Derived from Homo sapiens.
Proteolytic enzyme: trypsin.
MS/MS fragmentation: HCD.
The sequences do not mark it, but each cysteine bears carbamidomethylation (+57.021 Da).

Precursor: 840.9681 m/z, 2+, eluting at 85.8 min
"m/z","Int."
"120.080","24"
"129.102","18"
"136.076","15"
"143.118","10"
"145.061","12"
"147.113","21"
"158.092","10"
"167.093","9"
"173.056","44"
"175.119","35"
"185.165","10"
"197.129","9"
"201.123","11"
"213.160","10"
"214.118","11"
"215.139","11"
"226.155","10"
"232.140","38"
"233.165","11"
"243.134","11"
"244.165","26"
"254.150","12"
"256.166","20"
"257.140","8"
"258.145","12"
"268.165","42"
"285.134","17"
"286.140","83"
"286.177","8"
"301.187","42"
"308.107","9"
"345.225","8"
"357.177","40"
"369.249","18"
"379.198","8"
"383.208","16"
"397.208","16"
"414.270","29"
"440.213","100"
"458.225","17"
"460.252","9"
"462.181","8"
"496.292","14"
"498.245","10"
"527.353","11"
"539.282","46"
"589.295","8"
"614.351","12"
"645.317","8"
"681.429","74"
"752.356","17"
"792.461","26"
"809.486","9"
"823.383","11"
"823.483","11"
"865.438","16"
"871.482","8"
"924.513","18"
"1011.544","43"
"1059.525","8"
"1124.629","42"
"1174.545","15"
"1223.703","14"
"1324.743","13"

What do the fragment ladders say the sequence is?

The neutral mass of the precursor (m/z 840.9681, 2+) is 1679.922 Da.

y ions: C-terminus first, starting mass water plus a proton (19.018):
y1 147.113: +128.095 = K
y2 244.165: +97.052 = P
y3 301.187: +57.022 = G
y4 414.270: +113.083 = L/I
y5 527.353: +113.083 = L/I
y7 681.429: +154.076 = tentatively G + P, order unknown
y8 809.486: +128.057 = Q
y9 924.513: +115.027 = D
y10 1011.544: +87.031 = S
y11 1124.629: +113.085 = L/I
y12 1223.703: +99.074 = V
y13 1324.743: +101.040 = T
From the end of the y ladder to the whole peptide (MH+): 356.19 = an open gap

b ions, from the N-terminus, starting at a proton (1.007):
b ion 173.056: +172.049 = tentatively D + G, order unknown
b ion 286.140: +113.084 = L/I
b ion 357.177: +71.037 = A
b ion 458.225: +101.048 = T

That gives <172.049>LATVLSDQ<154.076>LLGPK; these steps do not settle the rest. Mass does not tell L from I, so L stands for either.

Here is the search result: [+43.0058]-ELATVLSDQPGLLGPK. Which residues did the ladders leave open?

Gap 172.049 -> [+43.0058]-E (172.048)
Gap 154.076 -> PG (154.074)
Calculated mass 1679.909 Da; observed 1679.922 Da.

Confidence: 99%
Interpreted peaks:
  129.102 y1-18
  145.061 a1
  147.113 y1
  173.056 b1
  185.165 int. VL-28
  201.123 int. TV
  213.160 int. VL
  226.155 y2-18
  244.165 y2
  258.145 a2
  268.165 int. PGL
  286.140 b2
  286.177 int. LAT
  301.187 y3
  357.177 b3
  414.270 y4
  440.213 b4-18
  458.225 b4
  527.353 y5
  539.282 b5-18
  681.429 y7
  792.461 y8-17
  809.486 y8
  924.513 y9
  1011.544 y10
  1124.629 y11
  1223.703 y12
  1324.743 y13